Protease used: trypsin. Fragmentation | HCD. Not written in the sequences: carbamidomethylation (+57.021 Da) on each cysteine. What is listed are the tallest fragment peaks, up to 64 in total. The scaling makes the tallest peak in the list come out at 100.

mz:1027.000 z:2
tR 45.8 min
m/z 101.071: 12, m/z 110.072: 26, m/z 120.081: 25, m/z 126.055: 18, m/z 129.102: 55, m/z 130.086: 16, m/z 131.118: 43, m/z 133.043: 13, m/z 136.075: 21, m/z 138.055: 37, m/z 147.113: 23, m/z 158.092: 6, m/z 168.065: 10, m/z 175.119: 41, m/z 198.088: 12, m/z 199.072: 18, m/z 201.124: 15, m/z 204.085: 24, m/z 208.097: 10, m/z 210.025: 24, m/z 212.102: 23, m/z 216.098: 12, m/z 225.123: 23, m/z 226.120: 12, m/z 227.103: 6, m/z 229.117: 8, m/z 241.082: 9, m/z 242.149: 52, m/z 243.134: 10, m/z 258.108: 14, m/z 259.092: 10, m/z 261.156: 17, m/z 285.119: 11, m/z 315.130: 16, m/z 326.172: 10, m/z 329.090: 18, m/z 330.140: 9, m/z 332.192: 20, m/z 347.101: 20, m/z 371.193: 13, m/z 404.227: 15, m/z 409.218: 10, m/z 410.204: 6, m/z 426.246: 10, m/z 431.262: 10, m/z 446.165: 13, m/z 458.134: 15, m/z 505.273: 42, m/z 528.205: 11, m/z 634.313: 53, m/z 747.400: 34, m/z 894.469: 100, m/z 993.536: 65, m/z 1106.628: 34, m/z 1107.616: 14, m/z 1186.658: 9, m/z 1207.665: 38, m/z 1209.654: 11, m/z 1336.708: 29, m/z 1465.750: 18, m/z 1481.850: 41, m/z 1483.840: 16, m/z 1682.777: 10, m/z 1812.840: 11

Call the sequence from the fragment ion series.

A neutral mass of 2051.985 Da follows from the precursor at m/z 1027.000 with charge 2+.

We read the y series from the C-terminus, starting from water plus a proton (19.018):
y1 175.119: +156.101 = R
y(n) 404.227: +229.108 = tentatively Q + T, order unknown
y(n) 505.273: +101.046 = T
y(n) 634.313: +129.040 = E
y(n) 747.400: +113.087 = L/I
y(n) 894.469: +147.069 = F
y(n) 993.536: +99.067 = V
y(n) 1106.628: +113.092 = L/I
y(n) 1207.665: +101.037 = T
y(n) 1336.708: +129.043 = E
y(n) 1465.750: +129.042 = E
Last y ion to whole peptide (MH+): 587.24 = an open gap

b ions read from the N-terminal end; the starting point is a proton (1.007):
b2 242.149: +241.142 = tentatively L/I + Q, order unknown
b3 371.193: +129.044 = E

The complement of y 1465.750 lies 217.06 from b 371.193: tentatively C(+57.02) + G, order unknown

Partial sequence: (241.142 Da)E(217.06 Da)EETLVFLET(229.108 Da)R. Read L as L or I.

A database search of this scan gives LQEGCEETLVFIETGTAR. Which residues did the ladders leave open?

LQ weighs 241.143, for the gap of 241.142.
GC(cam) weighs 217.052, for the gap of 217.06.
GTA weighs 229.106, for the gap of 229.108.
The whole peptide comes to 2051.983 Da, against 2051.985 measured.

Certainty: near certain, 99%
Ion assignments:
101.071  Imm-Q
120.081  Imm-F
133.043  Imm-C(cam)
158.092  y1-17
175.119  y1
225.123  b2-17
241.082  internal EE-18
242.149  b2
243.134  internal IE
258.108  internal QE
259.092  internal EE
315.130  internal QEG
329.090  internal EGC-18
347.101  internal EGC
371.193  b3
404.227  y4
410.204  b4-18
505.273  y5
634.313  y6
747.400  y7
894.469  y8
993.536  y9
1106.628  y10
1207.665  y11
1336.708  y12
1465.750  y13